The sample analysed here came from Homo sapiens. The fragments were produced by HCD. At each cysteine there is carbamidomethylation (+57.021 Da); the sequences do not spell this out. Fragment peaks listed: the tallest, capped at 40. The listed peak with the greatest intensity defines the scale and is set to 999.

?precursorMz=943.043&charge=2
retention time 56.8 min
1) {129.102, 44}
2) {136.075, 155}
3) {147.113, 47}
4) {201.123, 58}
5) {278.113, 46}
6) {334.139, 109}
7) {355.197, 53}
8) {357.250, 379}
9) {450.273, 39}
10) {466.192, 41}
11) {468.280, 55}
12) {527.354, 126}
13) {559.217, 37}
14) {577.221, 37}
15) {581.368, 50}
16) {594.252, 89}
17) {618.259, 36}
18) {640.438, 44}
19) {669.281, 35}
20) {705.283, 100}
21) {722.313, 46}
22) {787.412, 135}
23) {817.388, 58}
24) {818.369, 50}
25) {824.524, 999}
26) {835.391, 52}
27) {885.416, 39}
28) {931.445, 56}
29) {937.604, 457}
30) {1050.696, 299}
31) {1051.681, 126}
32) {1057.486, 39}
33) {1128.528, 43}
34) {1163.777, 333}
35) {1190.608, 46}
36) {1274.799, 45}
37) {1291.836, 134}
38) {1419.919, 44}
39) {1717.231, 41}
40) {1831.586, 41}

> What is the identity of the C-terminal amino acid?
Lysine (K).

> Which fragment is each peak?
- 147.113: y1
- 357.250: y3
- 527.354: y5
- 640.438: y6
- 824.524: y8
- 937.604: y9
- 1050.696: y10
- 1163.777: y11
- 1291.836: y12
- 466.192: b4
- 594.252: b5
- 722.313: b6
- 835.391: b7
- 129.102: y1-18
- 1274.799: y12-17
- 334.139: b3-18
- 577.221: b5-17
- 705.283: b6-17
- 817.388: b7-18
- 818.369: b7-17
- 931.445: b8-17
- 201.123: internal SI
- 278.113: internal YN
- 355.197: internal PSIG
- 468.280: internal PSIGL
- 136.075: Y immonium

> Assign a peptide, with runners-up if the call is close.
#1 STYNQQLIIPSIGLPLK | confident

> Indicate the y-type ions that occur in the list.
y1, y3, y5, y6, y8, y9, y10, y11 and y12.

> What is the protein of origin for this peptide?
Zona pellucida-like domain-containing protein 1 (ZPLD1, Q8TCW7), residues 196 to 212.

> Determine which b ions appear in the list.
b4, b5, b6 and b7.

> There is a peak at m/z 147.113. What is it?
The peak at m/z 147.113 is the ion y1, which here means the last residue (K), charge 1+.